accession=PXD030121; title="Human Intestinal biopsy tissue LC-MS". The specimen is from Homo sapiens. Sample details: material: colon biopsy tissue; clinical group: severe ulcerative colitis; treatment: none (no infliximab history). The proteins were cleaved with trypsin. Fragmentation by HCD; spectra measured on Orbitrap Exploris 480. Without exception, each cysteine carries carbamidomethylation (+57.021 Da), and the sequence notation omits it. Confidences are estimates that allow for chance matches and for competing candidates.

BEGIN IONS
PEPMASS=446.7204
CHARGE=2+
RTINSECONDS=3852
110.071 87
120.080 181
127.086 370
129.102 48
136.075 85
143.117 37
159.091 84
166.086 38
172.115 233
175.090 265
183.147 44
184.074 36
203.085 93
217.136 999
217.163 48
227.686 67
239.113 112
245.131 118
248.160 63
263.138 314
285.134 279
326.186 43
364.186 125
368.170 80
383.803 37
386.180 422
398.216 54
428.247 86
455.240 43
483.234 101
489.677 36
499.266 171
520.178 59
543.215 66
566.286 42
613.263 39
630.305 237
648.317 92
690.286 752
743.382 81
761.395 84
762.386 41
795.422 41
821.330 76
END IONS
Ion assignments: y1 +F at 166.086, y2 +P at 263.138, b2 +TH at 239.113, b3 +F at 386.180, b4 +L at 499.266, b5 +M at 630.305, b6^2 +P at 364.186, b3-18 at 368.170, HFL internal at 398.216, immonium H at 110.071, immonium F at 120.080
Proposed peptide: THFLMPF, probable
Chemical formula: C44H61N9O9S
Bond coverage: 5 of 6
From protein: Presequence protease, mitochondrial (PITRM1, Q5JRX3)
Protein positions: 855-861
Species: Homo sapiens